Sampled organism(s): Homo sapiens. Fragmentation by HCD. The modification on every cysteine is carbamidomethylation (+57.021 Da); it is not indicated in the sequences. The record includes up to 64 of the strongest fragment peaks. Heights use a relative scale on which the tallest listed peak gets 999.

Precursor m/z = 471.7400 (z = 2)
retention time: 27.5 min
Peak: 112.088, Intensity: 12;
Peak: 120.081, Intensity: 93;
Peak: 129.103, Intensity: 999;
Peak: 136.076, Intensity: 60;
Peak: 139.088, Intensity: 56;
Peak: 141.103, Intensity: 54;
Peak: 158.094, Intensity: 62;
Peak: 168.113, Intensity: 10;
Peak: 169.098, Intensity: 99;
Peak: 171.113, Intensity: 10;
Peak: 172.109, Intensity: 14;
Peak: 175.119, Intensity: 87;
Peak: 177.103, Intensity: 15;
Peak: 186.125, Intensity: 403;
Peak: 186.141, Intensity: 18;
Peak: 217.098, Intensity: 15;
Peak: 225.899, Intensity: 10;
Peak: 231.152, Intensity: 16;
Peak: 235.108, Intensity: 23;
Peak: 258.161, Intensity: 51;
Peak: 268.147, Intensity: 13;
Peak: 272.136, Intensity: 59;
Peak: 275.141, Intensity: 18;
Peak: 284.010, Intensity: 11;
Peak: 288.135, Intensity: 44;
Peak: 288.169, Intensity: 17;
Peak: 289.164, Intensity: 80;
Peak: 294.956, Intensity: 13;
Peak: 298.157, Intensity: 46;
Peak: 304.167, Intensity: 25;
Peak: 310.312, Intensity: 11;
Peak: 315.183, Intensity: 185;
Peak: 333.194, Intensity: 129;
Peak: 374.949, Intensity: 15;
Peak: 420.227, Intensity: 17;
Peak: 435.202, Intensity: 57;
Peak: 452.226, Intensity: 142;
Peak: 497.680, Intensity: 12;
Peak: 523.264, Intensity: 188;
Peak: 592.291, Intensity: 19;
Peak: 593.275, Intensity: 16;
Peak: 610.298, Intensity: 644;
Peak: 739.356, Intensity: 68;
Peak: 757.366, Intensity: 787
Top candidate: GKFSAYGGR
Estimated confidence: 90%
Lower-ranked matches: -
Error: -6.9 ppm
Bonds covered: 6 of 8
Protein: Odorant-binding protein 2a (OBP2A, Q9NY56)
Protein positions: 88-96
Interpreted peaks: y7 = 757.37, y6 = 610.30, b2 = 186.13, y5 = 523.26, b3-H2O = 315.18, y4 = 452.23, b3 = 333.19, b2-NH3 = 169.10, immonium F = 120.08, y1 = 175.12, y3 = 289.16, y7-H2O = 739.36, y1-NH3 = 158.09, immonium Y = 136.08, y3-NH3 = 272.14, y4-NH3 = 435.20, internal-FS = 235.11, y6-H2O = 592.29, b4 = 420.23, y6-NH3 = 593.28, internal-FS-H2O = 217.10, immonium R-NH3 = 112.09, b2-H2O = 168.11